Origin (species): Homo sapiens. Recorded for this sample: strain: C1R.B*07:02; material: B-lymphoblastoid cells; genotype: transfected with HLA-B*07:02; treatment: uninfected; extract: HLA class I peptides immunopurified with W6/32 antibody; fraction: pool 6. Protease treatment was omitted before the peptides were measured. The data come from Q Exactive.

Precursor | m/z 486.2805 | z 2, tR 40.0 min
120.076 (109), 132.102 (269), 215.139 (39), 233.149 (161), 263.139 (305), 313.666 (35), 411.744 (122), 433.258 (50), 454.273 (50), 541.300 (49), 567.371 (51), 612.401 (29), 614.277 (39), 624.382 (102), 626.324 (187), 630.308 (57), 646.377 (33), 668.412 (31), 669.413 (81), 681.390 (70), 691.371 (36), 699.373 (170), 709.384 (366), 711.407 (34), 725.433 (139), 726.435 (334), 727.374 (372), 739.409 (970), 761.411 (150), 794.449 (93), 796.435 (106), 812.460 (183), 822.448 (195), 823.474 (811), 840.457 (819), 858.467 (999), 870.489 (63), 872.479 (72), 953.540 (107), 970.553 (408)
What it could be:
1. IPRSLGDTL - 0.99
PTMs: none
Calculated monoisotopic mass: 970.5447 Da
Intensity explained: 50%
Bond coverage: 6 of 8
Protein's organism: Homo sapiens
Precursor neutral mass: 970.546 Da
Order not shown by the fragments: R3-S4, L5-G6
What each peak is: 132.10 = y1 +L | 233.15 = y2 +T | 761.41 = y7 | 858.47 = y8 +P | 454.27 = b4 | 624.38 = b6 +LG | 739.41 = b7 +D | 840.46 = b8 +T | 215.14 = y2-H2O | 822.45 = b8-H2O | 812.46 = a8 | 626.32 = int PRSLGD